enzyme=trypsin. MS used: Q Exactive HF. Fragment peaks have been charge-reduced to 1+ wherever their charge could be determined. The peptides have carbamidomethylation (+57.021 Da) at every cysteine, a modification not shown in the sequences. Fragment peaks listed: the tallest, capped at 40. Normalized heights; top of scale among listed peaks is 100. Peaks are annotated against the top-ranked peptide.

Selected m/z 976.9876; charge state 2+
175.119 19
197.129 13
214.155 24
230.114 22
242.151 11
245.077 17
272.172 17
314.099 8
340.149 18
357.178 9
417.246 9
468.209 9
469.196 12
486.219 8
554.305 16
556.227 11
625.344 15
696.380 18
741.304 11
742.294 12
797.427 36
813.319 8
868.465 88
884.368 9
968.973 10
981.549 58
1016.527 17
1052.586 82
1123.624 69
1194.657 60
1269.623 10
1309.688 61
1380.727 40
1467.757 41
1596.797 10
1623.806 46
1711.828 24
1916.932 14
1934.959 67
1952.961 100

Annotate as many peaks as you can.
[(175.119, "y1"), (417.246, "y3"), (554.305, "y4"), (625.344, "y5"), (696.380, "y6"), (797.427, "y7"), (868.465, "y8"), (981.549, "y9"), (1052.586, "y10"), (1123.624, "y11"), (1194.657, "y12"), (1309.688, "y13"), (1380.727, "y14"), (1467.757, "y15"), (1596.797, "y16"), (1711.828, "y17"), (242.151, "b2"), (357.178, "b3"), (486.219, "b4"), (340.149, "b3-NH3"), (468.209, "b4-H2O"), (469.196, "b4-NH3"), (556.227, "b5-NH3"), (741.304, "b7-H2O"), (742.294, "b7-NH3"), (884.368, "b9-NH3"), (214.155, "a2"), (1952.961, "parent"), (245.077, "internal DE")]

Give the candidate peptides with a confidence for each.
QLDESADAAAIATAAHLER, 0.99